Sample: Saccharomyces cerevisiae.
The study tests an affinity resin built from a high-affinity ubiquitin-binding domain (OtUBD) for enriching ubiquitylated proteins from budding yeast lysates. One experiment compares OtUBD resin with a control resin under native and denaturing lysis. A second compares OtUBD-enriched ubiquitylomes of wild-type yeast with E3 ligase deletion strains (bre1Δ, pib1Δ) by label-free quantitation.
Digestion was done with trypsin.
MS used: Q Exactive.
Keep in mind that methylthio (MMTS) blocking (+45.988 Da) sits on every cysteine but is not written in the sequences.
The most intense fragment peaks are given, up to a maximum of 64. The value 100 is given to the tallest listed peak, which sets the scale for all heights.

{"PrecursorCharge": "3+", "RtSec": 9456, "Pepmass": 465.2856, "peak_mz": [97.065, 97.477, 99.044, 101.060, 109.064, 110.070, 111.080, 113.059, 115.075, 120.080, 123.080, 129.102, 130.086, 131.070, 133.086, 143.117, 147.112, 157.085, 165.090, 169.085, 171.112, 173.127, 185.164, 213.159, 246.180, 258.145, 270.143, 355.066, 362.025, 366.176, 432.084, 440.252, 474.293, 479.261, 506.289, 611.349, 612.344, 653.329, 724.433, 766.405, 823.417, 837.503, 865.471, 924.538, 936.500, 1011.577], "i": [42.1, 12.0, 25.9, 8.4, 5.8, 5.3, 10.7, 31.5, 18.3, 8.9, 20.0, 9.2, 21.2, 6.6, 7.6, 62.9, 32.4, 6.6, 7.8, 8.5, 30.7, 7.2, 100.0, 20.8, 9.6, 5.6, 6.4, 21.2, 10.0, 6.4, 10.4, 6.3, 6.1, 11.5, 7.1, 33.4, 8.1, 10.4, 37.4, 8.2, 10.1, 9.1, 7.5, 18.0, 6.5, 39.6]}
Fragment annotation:
147.112,y1 +K
246.180,y2 +V
474.293,y4 +DI
611.349,y5 +H
724.433,y6 +L
837.503,y7 +I
924.538,y8 +S
1011.577,y9 +S
506.289,y9++
213.159,b2 +VL
129.102,y1-H2O
130.086,y1-NH3
185.164,a2
143.117,internal LG-CO
171.112,internal LG
258.145,internal GLS
366.176,internal LHD
479.261,internal ILHD
110.070,Imm-H
Leading candidate: VLGLSSILHDIVK
Confidence: very high, 99%
Modified residues: none | Theoretical neutral mass: 1392.8341 Da | Precursor error: +0.7 ppm | Bonds covered: 9 of 12 | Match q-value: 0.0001 | Neutral mass: 1392.835 Da | Order not fixed by the main ion series: V1-L2, G3-L4, D10-I11